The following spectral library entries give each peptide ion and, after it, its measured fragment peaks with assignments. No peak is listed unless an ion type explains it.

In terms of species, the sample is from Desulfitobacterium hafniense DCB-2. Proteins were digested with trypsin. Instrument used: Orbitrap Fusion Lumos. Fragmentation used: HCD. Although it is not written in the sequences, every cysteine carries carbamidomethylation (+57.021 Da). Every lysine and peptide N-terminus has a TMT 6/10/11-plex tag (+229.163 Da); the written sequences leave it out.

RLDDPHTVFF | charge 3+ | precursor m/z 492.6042
110.072	14	H immonium
120.082	55	F immonium
166.088	11	y1
193.641	1	b1(2+)
207.126	11	int PH-28
221.105	2	int HT-18
230.172	2	whole tag
235.121	27	int PH
239.116	2	int HT
307.698	16	b3(2+)
313.158	11	y2
318.159	13	int PHT-18
336.170	5	int PHT
356.207	7	b4-18(2+)
365.212	100	b4(2+)
386.275	2	b1
413.739	22	b5(2+)
482.269	26	b6(2+)
523.788	15	b7-18(2+)
532.793	4	b7(2+)
597.362	3	b3-17
614.389	8	b3
711.406	4	b4-18
712.391	10	b4-17
729.416	50	b4
826.470	4	b5
Estimated probability: 0.99

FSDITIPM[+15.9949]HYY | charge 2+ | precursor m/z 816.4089
110.072	76	H immonium
136.077	7	Y immonium
230.172	22	whole tag
245.097	20	int PM[+15.9949]
273.137	24	int HY-28
301.132	20	int HY
345.148	5	y2
349.247	8	a1
377.242	13	b1
382.157	6	int PM[+15.9949]H
482.208	14	y3
551.308	5	a3
579.302	97	b3
629.245	4	y4
662.298	9	y5-64
692.388	39	b4
765.440	8	a5
775.424	50	b5-18
793.436	100	b5
878.524	11	a6
888.510	37	b6-18
906.521	63	b6
1003.574	18	b7
1086.611	16	b8-64
Estimated probability: 0.99

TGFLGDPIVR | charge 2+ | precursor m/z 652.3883
120.082	1	F immonium
158.094	3	y1-17
175.120	23	y1
183.151	11	int PI-28
211.146	11	int PI
230.172	23	whole tag
257.163	9	y2-17
274.190	4	y2
286.142	2	int LGD
303.226	4	a1
310.215	3	int PIV
331.221	6	b1
370.248	2	y3-17
388.243	6	b2
466.317	1	y4-18
467.301	9	y4-17
484.328	100	y4
507.317	8	a3
535.312	14	b3
620.401	3	a4
648.397	5	b4
705.418	7	b5
769.460	1	y7
802.434	2	b6-18
820.446	60	b6
917.500	2	b7
973.552	4	y9
1002.588	3	a8
1030.583	4	b8
Estimated probability: 0.99

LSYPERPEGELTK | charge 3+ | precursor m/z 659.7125
199.109	12	int PE-28
227.104	19	int PE
230.172	100	whole tag
284.126	8	int PEG
315.262	23	a1
343.257	32	b1
376.279	27	y1
402.295	6	a2
413.170	11	int PEGE
430.290	37	b2
477.328	32	y2
488.281	25	b6(2+)
501.791	8	y7(2+)
565.359	19	a3
571.329	7	y8-17(2+)
575.344	9	b3-18
579.842	13	y8(2+)
580.344	13	y8(2+) isotope
590.412	29	y3
593.355	66	b3
601.330	16	b8(2+)
692.891	19	y10(2+)
694.362	10	b10(2+)
694.863	10	b10(2+) isotope
719.456	8	y4
774.423	8	y11(2+)
776.478	40	y5
817.939	32	y12(2+)
818.440	51	y12(2+) isotope
905.521	11	y6
958.527	26	b6-17
1002.574	61	y7
Estimated probability: 0.99

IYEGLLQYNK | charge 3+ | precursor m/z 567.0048
101.072	12	Q immonium
136.077	37	Y immonium
230.172	80	whole tag
315.262	14	a1
343.257	32	b1
376.279	55	y1
473.296	11	y2-17
490.324	48	y2
506.323	14	b2
635.366	17	b3
653.388	41	y3
692.388	100	b4
764.421	16	y4-17
777.477	35	a5
781.447	14	y4
805.471	78	b5
918.556	8	b6
Estimated probability: 0.99

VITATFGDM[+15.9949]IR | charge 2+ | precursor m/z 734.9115
120.082	5	F immonium
158.094	5	y1-17
175.120	33	y1
230.172	67	whole tag
271.178	8	y2-17
288.205	5	y2
301.246	36	a1
320.127	6	int FGD
329.241	34	b1
371.243	41	y3-64
414.330	6	a2
442.326	22	b2
543.375	11	b3
596.401	4	b4-18
614.412	17	b4
690.365	4	y6-64
697.449	7	b5-18
702.911	100	prec-64(2+)
715.460	19	b5
791.412	4	y7-64
834.535	5	a6
844.520	5	b6-18
862.445	8	y8-64
862.526	7	b6
919.555	4	b7
963.495	25	y9-64
1034.578	34	b8
1076.580	31	y10-64
1117.617	7	b9-64
Estimated probability: 0.99